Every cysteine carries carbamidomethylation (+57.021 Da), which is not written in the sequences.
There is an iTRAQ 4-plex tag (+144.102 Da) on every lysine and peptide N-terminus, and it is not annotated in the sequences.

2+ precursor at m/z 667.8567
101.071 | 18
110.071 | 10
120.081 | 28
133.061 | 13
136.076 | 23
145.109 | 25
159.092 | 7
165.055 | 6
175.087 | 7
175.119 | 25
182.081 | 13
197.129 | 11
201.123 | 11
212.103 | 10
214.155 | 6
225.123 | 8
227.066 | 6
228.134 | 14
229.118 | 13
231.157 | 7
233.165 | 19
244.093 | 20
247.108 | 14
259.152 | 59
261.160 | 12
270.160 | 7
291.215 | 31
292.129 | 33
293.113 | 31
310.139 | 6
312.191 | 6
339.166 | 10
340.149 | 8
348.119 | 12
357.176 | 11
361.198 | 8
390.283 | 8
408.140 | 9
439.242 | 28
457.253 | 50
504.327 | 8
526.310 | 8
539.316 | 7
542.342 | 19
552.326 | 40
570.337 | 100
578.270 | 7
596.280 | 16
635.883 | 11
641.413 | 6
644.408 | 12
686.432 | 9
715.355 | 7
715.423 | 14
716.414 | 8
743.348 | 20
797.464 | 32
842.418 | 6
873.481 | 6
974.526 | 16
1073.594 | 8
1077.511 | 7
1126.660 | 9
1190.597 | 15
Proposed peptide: LQQSLMEWR, very likely
Mods: only the fixed ones; Error: +4.0 ppm; Explained intensity: 10%; Cleavages seen: 3 of 8; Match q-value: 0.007; Protein match: von Willebrand factor A domain-containing protein 8 (Vwa8, Q8CC88); Protein's organism: Mus musculus; Measured neutral mass: 1333.699 Da; Stretches of unproven order: Q2-E7
Ions assigned: cleaved tag (145.109), y1 (175.119), immonium Q (101.071), b7 (974.526), y2 (361.198), y8 (1077.511), immonium W (159.092)

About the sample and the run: The biological material was derived from Mus musculus. Experimental condition: material: sperm; itraq mix: Cmtm4 knockout and wild type. Proteolytic enzyme: trypsin. The mass spectrometer used for acquisition was Q Exactive.